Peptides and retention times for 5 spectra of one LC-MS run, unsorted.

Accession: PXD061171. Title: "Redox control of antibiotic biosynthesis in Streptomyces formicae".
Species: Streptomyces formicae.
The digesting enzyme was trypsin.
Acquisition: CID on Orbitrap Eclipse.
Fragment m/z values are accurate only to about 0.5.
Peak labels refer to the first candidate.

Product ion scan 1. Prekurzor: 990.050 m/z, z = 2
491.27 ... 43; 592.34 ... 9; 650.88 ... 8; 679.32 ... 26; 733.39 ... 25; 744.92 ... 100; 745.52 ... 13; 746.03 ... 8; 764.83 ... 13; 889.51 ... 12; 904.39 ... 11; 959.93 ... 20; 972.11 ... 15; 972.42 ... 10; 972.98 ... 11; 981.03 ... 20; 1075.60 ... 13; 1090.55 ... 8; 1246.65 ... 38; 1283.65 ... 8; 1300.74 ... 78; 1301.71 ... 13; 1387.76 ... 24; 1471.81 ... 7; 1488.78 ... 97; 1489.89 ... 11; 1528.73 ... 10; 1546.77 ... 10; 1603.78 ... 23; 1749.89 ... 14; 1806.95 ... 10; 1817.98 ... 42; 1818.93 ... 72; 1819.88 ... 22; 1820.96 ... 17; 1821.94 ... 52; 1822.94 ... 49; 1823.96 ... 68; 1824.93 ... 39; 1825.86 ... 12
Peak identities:
m/z 491.27: b2
m/z 592.34: b3
m/z 650.88: y9(2+)
m/z 679.32: b4
m/z 733.39: y4
m/z 744.92: y11(2+)
m/z 764.83: b12(2+)
m/z 889.51: y5
m/z 904.39: b7
m/z 981.03: p-18(2+)
m/z 1075.60: y6
m/z 1090.55: b8
m/z 1246.65: b9
m/z 1283.65: y9-17
m/z 1300.74: y9
m/z 1301.71: y9 iso1
m/z 1387.76: y10
m/z 1471.81: y11-17
m/z 1488.78: y11
m/z 1489.89: y11 iso1
m/z 1528.73: b12
m/z 1603.78: y12
What it could be:
1) (+304.21)-ADTSPGAWRPANK(+304.21) (0.99)
Recorded at 53.4 min

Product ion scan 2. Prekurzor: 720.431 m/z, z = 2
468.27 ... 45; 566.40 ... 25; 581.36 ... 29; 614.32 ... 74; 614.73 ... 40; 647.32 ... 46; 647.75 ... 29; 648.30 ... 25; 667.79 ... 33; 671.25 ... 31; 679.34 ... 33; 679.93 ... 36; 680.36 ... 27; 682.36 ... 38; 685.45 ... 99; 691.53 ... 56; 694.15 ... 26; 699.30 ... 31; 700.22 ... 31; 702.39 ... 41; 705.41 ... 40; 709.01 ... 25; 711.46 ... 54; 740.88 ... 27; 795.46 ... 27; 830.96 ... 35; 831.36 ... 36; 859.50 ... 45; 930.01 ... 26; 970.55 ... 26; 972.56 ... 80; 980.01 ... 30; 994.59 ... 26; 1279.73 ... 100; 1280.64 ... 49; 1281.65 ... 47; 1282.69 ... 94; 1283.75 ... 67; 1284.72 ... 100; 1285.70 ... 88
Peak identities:
m/z 468.27: b1
m/z 581.36: b2
m/z 682.36: b3
m/z 711.46: p-18(2+)
m/z 795.46: b4
m/z 859.50: y8
m/z 972.56: y9
m/z 994.59: b6
What it could be:
1) (+304.21)-YLTIAQLSAR (0.99)
Recorded at 77.0 min

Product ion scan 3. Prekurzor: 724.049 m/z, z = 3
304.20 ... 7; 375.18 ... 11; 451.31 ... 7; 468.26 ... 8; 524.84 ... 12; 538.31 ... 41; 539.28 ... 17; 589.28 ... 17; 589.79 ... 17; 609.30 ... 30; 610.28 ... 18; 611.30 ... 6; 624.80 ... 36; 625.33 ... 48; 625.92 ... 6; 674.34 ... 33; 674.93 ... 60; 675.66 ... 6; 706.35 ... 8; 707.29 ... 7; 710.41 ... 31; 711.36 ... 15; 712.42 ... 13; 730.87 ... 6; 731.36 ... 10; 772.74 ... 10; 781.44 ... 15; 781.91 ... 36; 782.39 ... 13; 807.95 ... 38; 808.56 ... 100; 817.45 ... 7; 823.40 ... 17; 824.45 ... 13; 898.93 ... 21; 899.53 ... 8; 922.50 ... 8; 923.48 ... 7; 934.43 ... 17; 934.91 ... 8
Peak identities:
m/z 304.20: y2
m/z 375.18: y3
m/z 468.26: b8(2+)
m/z 524.84: b9(2+)
m/z 538.31: y4
m/z 539.28: y4 iso1
m/z 589.79: b10(2+)
m/z 609.30: y5
m/z 624.80: b11(2+)
m/z 674.34: b12(2+)
m/z 710.41: y6
m/z 730.87: b13(2+)
m/z 781.91: b14(2+)
m/z 807.95: b15-18(2+)
m/z 823.40: y7
m/z 898.93: b16(2+)
m/z 922.50: y8
m/z 934.43: b17(2+)
What it could be:
1) (+304.21)-ASSGAAGELEAVLTAYAER (0.99)
Recorded at 98.3 min

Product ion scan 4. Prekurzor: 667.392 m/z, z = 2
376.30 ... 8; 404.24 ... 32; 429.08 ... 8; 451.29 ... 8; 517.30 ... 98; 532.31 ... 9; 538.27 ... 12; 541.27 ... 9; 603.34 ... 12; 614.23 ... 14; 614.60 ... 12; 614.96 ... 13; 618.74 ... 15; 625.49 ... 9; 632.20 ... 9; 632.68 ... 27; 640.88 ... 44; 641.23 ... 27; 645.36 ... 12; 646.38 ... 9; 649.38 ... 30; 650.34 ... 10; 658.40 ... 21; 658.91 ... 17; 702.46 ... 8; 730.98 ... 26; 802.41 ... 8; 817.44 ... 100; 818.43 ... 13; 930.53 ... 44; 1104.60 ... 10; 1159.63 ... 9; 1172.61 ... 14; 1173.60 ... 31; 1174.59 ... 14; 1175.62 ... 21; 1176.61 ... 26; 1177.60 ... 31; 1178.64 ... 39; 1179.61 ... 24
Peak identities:
m/z 376.30: a1
m/z 404.24: y3 or b1
m/z 517.30: y4
m/z 532.31: b2
m/z 603.34: b3
m/z 632.20: y5
m/z 658.40: p-18(2+)
m/z 702.46: b4
m/z 802.41: y7
m/z 817.44: b5
m/z 818.43: b5 iso1
m/z 930.53: y8 or b6
m/z 1159.63: b8
What it could be:
1) (+304.21)-VQAVDLTQR (0.99)
Recorded at 56.5 min

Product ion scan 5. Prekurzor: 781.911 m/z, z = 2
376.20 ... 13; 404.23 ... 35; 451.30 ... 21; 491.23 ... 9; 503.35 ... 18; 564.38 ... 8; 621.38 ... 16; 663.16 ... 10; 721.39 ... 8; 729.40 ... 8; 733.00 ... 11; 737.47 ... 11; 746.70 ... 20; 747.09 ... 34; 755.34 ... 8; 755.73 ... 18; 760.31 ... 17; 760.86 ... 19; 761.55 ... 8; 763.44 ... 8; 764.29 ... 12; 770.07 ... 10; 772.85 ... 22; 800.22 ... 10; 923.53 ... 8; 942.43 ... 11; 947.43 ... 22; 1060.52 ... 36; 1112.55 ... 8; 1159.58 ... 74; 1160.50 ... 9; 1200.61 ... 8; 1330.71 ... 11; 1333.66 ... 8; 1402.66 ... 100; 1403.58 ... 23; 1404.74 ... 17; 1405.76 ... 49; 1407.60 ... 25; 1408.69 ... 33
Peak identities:
m/z 376.20: a1
m/z 404.23: b1
m/z 503.35: b2
m/z 763.44: b4
m/z 772.85: p-18(2+)
m/z 800.22: y7
m/z 923.53: b5
m/z 947.43: y8
m/z 1060.52: y9
m/z 1159.58: y10
m/z 1160.50: y10 iso1
m/z 1200.61: b8
What it could be:
1) (+304.21)-VVLFC(+57.02)GGYGMR (0.99)
Recorded at 80.1 min